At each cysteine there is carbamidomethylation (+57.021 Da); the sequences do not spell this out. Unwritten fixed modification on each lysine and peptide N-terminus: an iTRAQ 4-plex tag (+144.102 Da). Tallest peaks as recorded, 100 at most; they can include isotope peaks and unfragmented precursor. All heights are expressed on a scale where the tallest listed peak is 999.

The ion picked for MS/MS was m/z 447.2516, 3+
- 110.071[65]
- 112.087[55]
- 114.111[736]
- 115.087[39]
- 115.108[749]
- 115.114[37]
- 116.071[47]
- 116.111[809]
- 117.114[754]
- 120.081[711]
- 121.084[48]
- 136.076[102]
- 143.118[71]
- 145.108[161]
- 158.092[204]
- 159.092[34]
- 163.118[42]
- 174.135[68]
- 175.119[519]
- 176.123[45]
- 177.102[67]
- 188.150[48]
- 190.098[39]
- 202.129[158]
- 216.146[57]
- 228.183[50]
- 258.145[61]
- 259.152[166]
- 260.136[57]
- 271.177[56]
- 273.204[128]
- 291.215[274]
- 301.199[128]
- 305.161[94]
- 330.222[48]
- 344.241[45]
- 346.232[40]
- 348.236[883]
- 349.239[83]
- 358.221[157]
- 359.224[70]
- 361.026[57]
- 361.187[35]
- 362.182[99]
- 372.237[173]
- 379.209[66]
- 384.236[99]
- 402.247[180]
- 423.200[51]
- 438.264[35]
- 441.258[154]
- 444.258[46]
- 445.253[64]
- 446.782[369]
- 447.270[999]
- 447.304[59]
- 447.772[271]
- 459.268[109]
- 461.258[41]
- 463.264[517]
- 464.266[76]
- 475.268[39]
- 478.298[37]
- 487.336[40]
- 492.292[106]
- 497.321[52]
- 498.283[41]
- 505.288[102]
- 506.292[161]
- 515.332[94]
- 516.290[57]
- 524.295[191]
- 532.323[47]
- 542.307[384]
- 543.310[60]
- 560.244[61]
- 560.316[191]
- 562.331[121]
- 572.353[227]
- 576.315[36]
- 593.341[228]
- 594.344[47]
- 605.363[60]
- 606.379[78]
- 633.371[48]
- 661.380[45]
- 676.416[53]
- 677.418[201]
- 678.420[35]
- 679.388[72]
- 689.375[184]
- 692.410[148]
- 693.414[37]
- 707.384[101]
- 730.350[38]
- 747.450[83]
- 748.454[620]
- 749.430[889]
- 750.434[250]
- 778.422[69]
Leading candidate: NLSTFAVDGK
Reliability: 99%
Not ruled out: none
Chemical formula: C54[13C]6H98N14[15N]2O18
Theoretical neutral mass: 1338.7387 Da
From protein: Glutamine amidotransferase-like class 1 domain-containing protein 3, mitochondrial (Gatd3, Q9D172)
Protein positions: 140-149
Order not fixed by the main ion series: none
Peak identities: 291.215 (y1); 348.236 (y2); 463.264 (y3); 562.331 (y4); 633.371 (y5); 259.152 (b1); 372.237 (b2); 459.268 (b3); 560.316 (b4); 707.384 (b5); 778.422 (b6); 273.204 (y1-H2O); 445.253 (y3-H2O); 542.307 (b4-H2O); 689.375 (b5-H2O); 344.241 (a2); 532.323 (a4); 679.388 (a5); 120.081 (immonium F); 145.108 (tag ion); 114.111 (tag reporter); 115.108 (tag reporter); 115.114 (tag reporter); 116.111 (tag reporter); 117.114 (tag reporter); 121.084 (immonium F 13C); 349.239 (y2 13C); 464.266 (y3 13C); 543.310 (b4-H2O 13C)

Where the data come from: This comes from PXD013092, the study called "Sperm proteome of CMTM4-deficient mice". Origin (species): Mus musculus. Sample details: material: sperm; itraq mix: Cmtm4 knockout and wild type. Enzyme: trypsin. The mass spectrometer was Q Exactive.